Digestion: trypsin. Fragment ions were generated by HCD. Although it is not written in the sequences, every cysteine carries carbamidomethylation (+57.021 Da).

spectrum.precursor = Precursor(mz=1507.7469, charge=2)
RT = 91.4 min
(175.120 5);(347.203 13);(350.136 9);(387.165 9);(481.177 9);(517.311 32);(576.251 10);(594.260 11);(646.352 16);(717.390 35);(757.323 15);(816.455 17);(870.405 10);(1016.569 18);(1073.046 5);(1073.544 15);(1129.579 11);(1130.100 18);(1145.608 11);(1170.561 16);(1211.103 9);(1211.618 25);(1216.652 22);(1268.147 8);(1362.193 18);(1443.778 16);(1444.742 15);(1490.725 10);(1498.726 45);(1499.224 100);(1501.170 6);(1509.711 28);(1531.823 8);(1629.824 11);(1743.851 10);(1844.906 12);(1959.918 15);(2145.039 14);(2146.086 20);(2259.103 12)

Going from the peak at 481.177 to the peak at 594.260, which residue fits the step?
The separation is 113.083, consistent with leucine or isoleucine (L/I) at residue mass 113.084.

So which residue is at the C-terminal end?
Arginine, symbol R.

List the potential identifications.
EYGMIYLGKDTNGENIAESLVAEGLATR, 99%

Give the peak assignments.
175.12: y1 | 347.20: y3 | 350.14: b3 | 481.18: b4 | 517.31: y5 | 576.25: b5-18 | 594.26: b5 | 646.35: y6 | 717.39: y7 | 757.32: b6 | 816.46: y8 | 870.41: b7 | 1016.57: y10 | 1073.05: y21^2 | 1129.58: y22^2 | 1145.61: y11 | 1170.56: b10 | 1211.10: y23^2 | 1216.65: y12 | 1443.78: y14 | 1498.73: precursor-18^2 | 1499.22: precursor-17^2 | 1629.82: y16 | 1844.91: y18 | 2145.04: y21

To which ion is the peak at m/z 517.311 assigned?
m/z 517.311 is assigned as y5, that is, the last 5 residues (GLATR), charge 1+.